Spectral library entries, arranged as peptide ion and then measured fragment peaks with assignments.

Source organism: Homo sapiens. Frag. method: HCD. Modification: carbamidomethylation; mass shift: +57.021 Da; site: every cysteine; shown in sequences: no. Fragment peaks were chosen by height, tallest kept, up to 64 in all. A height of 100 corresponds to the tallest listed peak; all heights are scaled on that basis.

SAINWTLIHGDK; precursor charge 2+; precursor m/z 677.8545
101.071 13
110.071 34 immonium H
120.081 24
127.086 58
129.102 26 y1-H2O
130.065 8
130.086 15 y1-NH3
131.081 40 a2
136.075 28
143.118 43
147.112 25 y1
157.133 12 AI-CO internal
159.076 40 b2
159.091 17 immonium W
167.092 10 HG-CO internal
171.113 12
175.118 14
185.128 10 AI internal
195.087 11 HG internal
200.139 16 IN-CO internal
227.138 9
228.134 30 IN internal
240.170 26
249.159 9
251.150 9 IH internal
256.201 16
258.107 9
258.144 11
262.140 9 y2
268.165 16
272.160 26 b3
273.134 12 NW-CO internal
286.139 11
301.128 12 NW internal
310.114 19 HGD internal
314.099 13
319.160 42 y3
328.194 51
341.181 8
357.177 10
384.166 10
386.201 11 b4
427.190 9
434.232 11
438.210 12 y4-H2O
456.219 100 y4
465.279 7 TLIH internal
497.249 15
498.231 8
515.258 8 INWT internal
569.302 30 y5
619.340 7
628.848 7
682.386 25 y6
765.398 9
783.435 53 y7
908.430 8
969.511 35 y8
1065.543 9 y9-H2O
1066.533 11 y9-NH3
1071.478 21
1083.557 41 y9
1086.587 7
1094.526 9
Confidence: 99%